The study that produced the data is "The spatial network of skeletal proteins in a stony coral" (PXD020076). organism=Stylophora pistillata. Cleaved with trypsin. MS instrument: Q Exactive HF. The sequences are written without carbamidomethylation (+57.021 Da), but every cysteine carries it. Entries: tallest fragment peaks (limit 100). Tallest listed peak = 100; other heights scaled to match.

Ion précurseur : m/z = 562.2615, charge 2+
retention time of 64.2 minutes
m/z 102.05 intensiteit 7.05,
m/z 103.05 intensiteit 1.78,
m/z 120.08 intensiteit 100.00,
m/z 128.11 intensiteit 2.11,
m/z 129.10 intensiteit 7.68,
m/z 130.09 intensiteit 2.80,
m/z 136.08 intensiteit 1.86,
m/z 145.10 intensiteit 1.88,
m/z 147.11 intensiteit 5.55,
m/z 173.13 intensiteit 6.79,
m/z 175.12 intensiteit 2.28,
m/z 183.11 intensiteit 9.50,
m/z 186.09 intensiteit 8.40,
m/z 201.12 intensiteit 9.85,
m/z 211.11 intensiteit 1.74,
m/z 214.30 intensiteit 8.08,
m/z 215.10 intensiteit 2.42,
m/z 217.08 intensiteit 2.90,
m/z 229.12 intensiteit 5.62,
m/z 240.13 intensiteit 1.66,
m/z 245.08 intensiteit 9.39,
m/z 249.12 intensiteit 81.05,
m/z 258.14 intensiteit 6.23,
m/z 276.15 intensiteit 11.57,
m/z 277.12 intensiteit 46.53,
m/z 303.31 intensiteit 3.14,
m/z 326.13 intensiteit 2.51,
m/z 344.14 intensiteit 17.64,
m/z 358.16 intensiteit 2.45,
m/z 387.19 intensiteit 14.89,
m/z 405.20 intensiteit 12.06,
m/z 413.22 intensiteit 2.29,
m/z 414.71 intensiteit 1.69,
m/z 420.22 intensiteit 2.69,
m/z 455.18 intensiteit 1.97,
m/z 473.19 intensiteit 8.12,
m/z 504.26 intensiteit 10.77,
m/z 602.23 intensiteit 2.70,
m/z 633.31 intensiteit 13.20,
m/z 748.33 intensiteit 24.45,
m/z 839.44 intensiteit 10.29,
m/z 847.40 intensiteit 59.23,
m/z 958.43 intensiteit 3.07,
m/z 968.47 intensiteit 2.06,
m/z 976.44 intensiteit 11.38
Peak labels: 147.11: y1; 276.15: y2; 405.20: y3; 504.26: y4; 633.31: y5; 748.33: y6; 847.40: y7; 976.44: y8; 277.12: b2; 129.10: y1-H2O; 130.09: y1-NH3; 258.14: y2-H2O; 387.19: y3-H2O; 958.43: y8-H2O; 249.12: a2; 201.12: EV-CO internal; 211.11: EV-H2O internal; 215.10: VD internal; 217.08: DE-CO internal; 229.12: EV internal; 245.08: DE internal; 326.13: EVD-H2O internal; 344.14: EVD internal; 358.16: EVE internal; 473.19: EVDE internal; 102.05: immonium E; 120.08: immonium F
Possible sequences:
1. FEVDEVEEK - 99%
Error: +0.3 ppm | Matched intensity: 87% | Bond coverage: 8 of 8 | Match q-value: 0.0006 | Protein match: Uncharacterized protein (AWC38_SpisGene4534, A0A2B4SQ90) | Location: 101-109 | Taxon: Stylophora pistillata | Neutral mass: 1122.508 Da | Specificity: one end was not made by the enzyme | Residues whose order the peaks leave open: none